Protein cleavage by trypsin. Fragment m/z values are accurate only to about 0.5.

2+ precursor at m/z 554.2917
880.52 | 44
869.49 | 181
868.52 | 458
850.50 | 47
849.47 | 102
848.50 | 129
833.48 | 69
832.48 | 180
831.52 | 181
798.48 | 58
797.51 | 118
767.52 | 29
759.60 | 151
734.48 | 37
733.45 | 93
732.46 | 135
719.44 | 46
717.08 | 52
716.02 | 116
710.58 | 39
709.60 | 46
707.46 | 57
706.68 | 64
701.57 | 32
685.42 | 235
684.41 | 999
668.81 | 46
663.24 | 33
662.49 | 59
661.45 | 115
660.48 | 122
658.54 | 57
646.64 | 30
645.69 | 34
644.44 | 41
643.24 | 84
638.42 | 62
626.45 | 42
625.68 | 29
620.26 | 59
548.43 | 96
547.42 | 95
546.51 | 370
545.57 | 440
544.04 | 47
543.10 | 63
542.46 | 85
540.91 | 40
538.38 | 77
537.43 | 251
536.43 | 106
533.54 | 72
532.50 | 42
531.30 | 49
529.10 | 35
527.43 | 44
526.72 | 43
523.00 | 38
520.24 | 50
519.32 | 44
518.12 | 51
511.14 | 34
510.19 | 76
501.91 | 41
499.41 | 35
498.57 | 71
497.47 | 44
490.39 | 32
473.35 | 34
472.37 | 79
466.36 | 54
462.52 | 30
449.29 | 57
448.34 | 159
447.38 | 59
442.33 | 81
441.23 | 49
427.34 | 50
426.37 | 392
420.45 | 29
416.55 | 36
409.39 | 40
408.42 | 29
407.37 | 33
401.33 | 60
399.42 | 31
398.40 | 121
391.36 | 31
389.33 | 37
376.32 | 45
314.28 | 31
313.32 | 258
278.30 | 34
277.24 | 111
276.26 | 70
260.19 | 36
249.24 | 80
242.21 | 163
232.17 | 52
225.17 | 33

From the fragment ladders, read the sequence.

Charge 2+ and m/z 554.2917 put the neutral mass of the precursor at 1106.569 Da.

From the C-terminus, the y series, with water plus one proton (19.018) as its origin:
y2 276.26: +257.24 = maybe A + W, or C(+57.02) + P, or E + K/Q, or R + T; order not shown
y3 391.36: +115.10 = D
y4 448.34: +56.98 = G
y5 547.42: +99.08 = V
y6 661.45: +114.03 = N
y7 732.46: +71.01 = A
y8 831.52: +99.06 = V
From the end of the y ladder to the whole peptide (MH+): 276.06 = maybe E + F, or E + M(+15.99), or L/I + Y; order not shown

The b series goes from the N-terminus, and its starting value is a proton (1.007):
b2 277.24: +276.23 = maybe E + F, or E + M(+15.99), or L/I + Y; order not shown
b3 376.32: +99.08 = V
b4 447.38: +71.06 = A
b6 660.48: +213.10 = maybe G + R, or N + V; order not shown

What the steps support is [gap 276.23]VANVGD[gap 257.24]; they leave the rest open.

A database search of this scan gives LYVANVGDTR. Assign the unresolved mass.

The gap of 276.23 is LY, calculated 276.147.
The gap of 257.24 is TR, calculated 257.149.
Its calculated mass is 1106.572 Da, and the precursor gives 1106.569.

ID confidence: 99%
Interpreted peaks: a2 (249.24), y2 (276.26), b2 (277.24), b3 (376.32), y3 (391.36), b4 (447.38), y4 (448.34), y4 13C (449.29), precursor-H2O 2+ (545.57), y5 (547.42), b6 (660.48), y6 (661.45), y6 13C (662.49), y7 (732.46), y8 (831.52)